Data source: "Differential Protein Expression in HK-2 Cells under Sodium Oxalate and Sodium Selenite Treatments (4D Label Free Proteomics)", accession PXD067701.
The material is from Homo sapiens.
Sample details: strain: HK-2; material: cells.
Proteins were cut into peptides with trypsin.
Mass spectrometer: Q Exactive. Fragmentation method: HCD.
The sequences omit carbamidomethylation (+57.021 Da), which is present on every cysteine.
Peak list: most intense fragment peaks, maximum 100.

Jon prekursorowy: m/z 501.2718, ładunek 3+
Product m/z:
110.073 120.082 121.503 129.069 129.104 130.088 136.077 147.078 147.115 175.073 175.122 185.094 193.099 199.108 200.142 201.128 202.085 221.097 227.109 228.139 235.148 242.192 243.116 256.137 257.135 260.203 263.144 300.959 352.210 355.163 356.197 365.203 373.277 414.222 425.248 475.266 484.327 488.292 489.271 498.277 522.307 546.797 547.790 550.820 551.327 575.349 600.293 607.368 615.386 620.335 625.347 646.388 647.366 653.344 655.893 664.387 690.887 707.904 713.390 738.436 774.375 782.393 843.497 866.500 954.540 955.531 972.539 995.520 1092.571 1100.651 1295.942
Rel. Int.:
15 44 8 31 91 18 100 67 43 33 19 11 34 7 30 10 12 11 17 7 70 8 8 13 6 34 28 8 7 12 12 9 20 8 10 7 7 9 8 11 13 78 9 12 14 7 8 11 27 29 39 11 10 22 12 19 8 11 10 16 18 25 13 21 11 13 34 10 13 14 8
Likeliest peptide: VYFPEQIHDVVR (0.99)
PTMs: none | Calculated monoisotopic mass: 1500.7725 Da | Matched intensity: 36% | Bond coverage: 8 of 11 | Measured neutral mass: 1500.794 Da | Order not shown by the fragments: V1-Y2, D9-V11
Labelled peaks: immonium Y = 136.077, y9^2+ = 546.797, a2 = 235.148, immonium F = 120.082, y5 = 625.347, y10^2+ = 620.335, b2 = 263.144, y7 = 866.500, y1 = 175.122, y6 = 738.436, immonium H = 110.073, y9 = 1092.571, int PEQ = 355.163, y8^2+ = 498.277, y8 = 995.520, y4 = 488.292, y8-18^2+ = 489.271